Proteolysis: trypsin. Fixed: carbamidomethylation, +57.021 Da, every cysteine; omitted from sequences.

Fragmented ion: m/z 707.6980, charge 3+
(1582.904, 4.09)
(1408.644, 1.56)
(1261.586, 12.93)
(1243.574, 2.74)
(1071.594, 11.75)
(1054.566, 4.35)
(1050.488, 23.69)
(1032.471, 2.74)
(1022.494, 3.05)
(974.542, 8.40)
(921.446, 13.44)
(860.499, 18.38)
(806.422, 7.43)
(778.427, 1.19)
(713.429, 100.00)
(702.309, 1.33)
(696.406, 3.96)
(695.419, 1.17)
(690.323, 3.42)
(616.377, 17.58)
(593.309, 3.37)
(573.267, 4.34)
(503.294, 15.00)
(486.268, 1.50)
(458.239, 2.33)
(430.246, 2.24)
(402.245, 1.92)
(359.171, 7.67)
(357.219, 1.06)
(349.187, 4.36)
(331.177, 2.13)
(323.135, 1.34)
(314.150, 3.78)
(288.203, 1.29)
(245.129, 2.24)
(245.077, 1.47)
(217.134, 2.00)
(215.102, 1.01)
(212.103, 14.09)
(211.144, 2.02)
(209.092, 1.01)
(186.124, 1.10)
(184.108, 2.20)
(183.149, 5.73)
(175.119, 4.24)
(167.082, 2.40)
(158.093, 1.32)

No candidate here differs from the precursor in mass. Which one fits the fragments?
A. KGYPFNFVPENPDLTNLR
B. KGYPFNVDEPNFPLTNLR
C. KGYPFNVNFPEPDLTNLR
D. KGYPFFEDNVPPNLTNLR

Answer: B

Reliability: 0.99
Peak identities: 158.093 y1-NH3+, 175.119 y1+, 183.149 PL-CO internal, 184.108 PN-CO internal, 186.124 b2+, 211.144 PL internal, 212.103 PN internal, 215.102 VD internal, 217.134 PF-CO internal, 245.077 DE internal, 245.129 PF internal, 288.203 y2+, 331.177 b3-H2O+, 349.187 b3+, 357.219 y6++, 359.171 PFN internal, 402.245 y3+, 458.239 PFNV internal, 486.268 y4-NH3+, 503.294 y4+, 573.267 PFNVD internal, 593.309 b5+, 616.377 y5+, 690.323 b6-NH3+, 695.419 y6-H2O+, 696.406 y6-NH3+, 702.309 PFNVDE internal, 713.429 y6+, 778.427 a7+, 806.422 b7+, 860.499 y7+, 921.446 b8+, 974.542 y8+, 1022.494 a9+, 1032.471 b9-H2O+, 1050.488 b9+, 1054.566 y9-NH3+, 1071.594 y9+, 1243.574 b11-H2O+, 1261.586 b11+, 1408.644 b12+